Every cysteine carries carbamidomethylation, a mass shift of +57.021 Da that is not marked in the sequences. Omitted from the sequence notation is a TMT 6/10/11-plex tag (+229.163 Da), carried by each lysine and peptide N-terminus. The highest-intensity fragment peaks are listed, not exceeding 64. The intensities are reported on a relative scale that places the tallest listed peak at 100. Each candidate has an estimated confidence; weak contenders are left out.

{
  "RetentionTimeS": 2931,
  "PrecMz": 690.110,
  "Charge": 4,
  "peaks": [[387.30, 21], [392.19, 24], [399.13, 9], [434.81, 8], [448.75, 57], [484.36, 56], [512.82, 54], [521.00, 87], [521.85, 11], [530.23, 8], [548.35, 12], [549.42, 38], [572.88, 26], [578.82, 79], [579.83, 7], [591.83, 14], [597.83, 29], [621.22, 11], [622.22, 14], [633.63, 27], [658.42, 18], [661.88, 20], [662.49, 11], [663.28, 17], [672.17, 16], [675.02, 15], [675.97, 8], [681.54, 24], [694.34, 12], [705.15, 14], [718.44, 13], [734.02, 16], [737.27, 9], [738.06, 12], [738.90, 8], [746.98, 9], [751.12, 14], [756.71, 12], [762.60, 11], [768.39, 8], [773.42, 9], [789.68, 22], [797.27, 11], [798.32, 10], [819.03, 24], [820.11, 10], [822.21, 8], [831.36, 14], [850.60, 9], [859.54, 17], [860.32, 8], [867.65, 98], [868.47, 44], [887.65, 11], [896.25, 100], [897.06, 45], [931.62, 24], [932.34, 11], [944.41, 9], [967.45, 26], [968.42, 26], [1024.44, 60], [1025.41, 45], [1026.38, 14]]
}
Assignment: no confident match
Observed mass: 2756.411 Da

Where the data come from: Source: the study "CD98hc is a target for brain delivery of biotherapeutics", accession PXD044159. Species: Homo sapiens. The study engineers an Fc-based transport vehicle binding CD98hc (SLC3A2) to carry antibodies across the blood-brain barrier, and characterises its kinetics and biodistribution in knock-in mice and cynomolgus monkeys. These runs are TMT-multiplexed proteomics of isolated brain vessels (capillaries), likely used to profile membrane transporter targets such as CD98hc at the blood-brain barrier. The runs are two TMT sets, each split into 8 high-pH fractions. Peptides were produced with trypsin as the protease. Acquisition details: instrument Orbitrap Fusion, fragmentation CID. Expect fragment mass errors of up to 0.5 m/z.